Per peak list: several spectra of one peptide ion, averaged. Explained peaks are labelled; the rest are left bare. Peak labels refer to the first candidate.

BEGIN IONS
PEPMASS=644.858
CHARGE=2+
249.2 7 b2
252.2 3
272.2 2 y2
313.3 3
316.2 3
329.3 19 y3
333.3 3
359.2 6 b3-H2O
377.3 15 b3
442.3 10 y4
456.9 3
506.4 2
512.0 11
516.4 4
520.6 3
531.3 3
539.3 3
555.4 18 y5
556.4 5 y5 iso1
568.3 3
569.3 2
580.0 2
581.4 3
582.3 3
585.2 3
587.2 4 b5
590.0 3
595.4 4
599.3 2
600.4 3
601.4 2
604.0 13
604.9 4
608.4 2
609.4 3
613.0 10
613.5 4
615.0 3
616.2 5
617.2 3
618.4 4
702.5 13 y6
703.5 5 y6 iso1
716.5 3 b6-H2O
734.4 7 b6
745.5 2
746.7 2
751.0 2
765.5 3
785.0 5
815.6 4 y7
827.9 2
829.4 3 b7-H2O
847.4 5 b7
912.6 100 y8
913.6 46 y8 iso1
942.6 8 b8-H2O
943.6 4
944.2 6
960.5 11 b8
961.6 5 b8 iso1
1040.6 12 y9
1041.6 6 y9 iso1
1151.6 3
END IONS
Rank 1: M[Oxidation]TQPLFLIGPR [0.99]
PTMs: oxidation on M1; Elemental formula: C59H97N15O15S; Protein's organism: Escherichia coli

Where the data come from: The sample was taken from Escherichia coli. Fragmentation = CID. Low-resolution MS/MS; allow 0.5 m/z on fragment masses.